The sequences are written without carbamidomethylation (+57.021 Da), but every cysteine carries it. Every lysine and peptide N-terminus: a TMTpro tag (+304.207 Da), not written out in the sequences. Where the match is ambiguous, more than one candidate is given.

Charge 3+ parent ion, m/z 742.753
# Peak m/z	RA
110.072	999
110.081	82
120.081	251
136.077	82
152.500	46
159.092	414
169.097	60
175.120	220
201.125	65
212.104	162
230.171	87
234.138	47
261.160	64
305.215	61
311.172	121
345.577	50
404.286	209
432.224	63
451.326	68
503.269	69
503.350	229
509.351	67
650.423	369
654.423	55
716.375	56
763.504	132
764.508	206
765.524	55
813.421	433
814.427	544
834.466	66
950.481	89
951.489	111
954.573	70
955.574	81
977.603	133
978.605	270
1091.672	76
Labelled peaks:
| m/z | ion |
|---|---|
| 110.07 | H immonium |
| 120.08 | F immonium |
| 159.09 | W immonium |
| 175.12 | y1 |
| 212.10 | int PN |
| 261.16 | int FI |
| 305.22 | tag ion |
| 311.17 | int PNV |
| 404.29 | b1 |
| 432.22 | y4 |
| 503.35 | b2 |
| 650.42 | b3 |
| 716.38 | y7 |
| 763.50 | b4 |
| 813.42 | y8 |
| 950.48 | y9 |
| 977.60 | b6 |
Best match: VVFIVDLWHPNVAGAER (prob. 99%)
Calculated mass: 2225.2282 Da
Share of listed intensity explained: 64%
Backbone bonds with an ion: 10 of 16
Protein: Aspartate beta-hydroxylase domain-containing protein 1 (Asphd1, Q2TA57)
Protein positions: 333-349
Precursor neutral mass: 2225.237 Da
Residues the ladder does not order: V5-D6, L7-W8, N11-A13, G14-E16

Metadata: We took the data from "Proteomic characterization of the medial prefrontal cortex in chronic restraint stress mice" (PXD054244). The sample analysed here came from Mus musculus. Recorded for this sample: material: medial prefrontal cortex. Enzyme used for proteolysis: trypsin. Source instrument: Orbitrap Fusion Lumos.